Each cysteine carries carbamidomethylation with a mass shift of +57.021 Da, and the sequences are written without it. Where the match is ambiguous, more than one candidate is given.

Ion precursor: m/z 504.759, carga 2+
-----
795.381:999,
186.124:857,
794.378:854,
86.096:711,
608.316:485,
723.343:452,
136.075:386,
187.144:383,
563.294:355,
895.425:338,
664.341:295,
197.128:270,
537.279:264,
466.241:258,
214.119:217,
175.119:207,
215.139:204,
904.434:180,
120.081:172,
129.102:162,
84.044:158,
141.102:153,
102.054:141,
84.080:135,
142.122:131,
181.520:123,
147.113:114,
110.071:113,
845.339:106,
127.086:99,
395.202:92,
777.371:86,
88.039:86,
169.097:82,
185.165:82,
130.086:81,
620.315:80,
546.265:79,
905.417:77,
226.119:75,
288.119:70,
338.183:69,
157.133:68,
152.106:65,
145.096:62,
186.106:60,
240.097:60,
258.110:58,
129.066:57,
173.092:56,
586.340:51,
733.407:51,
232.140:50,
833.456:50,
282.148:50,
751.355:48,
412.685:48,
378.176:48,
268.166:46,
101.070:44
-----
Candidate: LTADAAAYGR
Match confidence: 99%
Calculated mass: 1007.5036 Da
Share of listed intensity explained: 50%
Cleavages seen: 9 of 9
Species: Toxoplasma gondii
Peaks accounted for:
794.378  y8
86.096  immonium L/I
608.316  y6
723.343  y7
136.075  immonium Y
187.144  a2
895.425  y9
197.128  b2-H2O
537.279  y5
466.241  y4
214.119  int. AAA
175.119  y1
215.139  b2
395.202  y3
777.371  b8
88.039  immonium D
288.119  int. TAD
145.096  int. TA-CO
258.110  int. ADA
173.092  int. TA
232.140  y2
378.176  y3-NH3
268.166  b3-H2O

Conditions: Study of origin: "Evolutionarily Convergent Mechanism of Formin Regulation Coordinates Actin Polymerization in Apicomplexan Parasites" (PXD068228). The sample was taken from Toxoplasma gondii ME49. The study asks how formin 1 (FRM1) in Toxoplasma gondii is positioned at the parasite apex and regulated during the switch from intracellular replication to motility. Proteins bound to beads, likely co-purifying with FRM1, were identified by mass spectrometry; this revealed a complex with a protein methyltransferase. Conditions of this sample: strain: ME49; extract: in-gel tryptic digest. Proteins were digested with trypsin. MS/MS acquired on Orbitrap Eclipse.